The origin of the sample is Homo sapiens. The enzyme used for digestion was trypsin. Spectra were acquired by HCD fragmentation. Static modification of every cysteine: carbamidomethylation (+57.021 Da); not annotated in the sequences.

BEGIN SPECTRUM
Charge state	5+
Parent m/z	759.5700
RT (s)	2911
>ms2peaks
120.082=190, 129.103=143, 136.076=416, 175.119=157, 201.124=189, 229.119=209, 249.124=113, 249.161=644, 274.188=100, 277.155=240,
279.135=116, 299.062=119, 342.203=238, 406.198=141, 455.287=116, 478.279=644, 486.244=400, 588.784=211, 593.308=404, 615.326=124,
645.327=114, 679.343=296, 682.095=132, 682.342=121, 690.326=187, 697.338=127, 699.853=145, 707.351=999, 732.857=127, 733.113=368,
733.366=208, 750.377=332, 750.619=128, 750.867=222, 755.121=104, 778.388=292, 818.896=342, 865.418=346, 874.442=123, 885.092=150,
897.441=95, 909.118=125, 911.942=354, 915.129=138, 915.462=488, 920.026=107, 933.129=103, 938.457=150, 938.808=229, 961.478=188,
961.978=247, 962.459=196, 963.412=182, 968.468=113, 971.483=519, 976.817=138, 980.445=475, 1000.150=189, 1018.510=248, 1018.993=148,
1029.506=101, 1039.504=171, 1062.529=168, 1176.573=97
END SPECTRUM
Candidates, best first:
  YIEVFKSHRTEMDWVLKHSGPN[+0.9840]SADSANDGFVR | 80%
  YIEVFKSHRTEMDWVLKHSGPNSADSANDGFVR selected as M+1 | 10%
Source protein: Heterogeneous nuclear ribonucleoprotein F (HNRNPF, P52597) | Residues: 82-114 | Measured neutral mass: 3792.814 Da
What each peak is for the leading candidate: y1 (175.119), y2 (274.188), y4 (478.279), y5 (593.308), y6 (707.351), y7 (778.388), y8 (865.418), y9 (980.445), b2 (277.155), b3 (406.198), b13^2+ (818.896), b14^2+ (911.942), b15^2+ (961.478), b24^3+ (938.808), y6-NH3 (690.326), y9-NH3 (963.412), a2 (249.161), int EV-CO (201.124), int EV (229.119), int IEV (342.203), imm(F) (120.082), imm(Y) (136.076), b15^2+ 13C (961.978)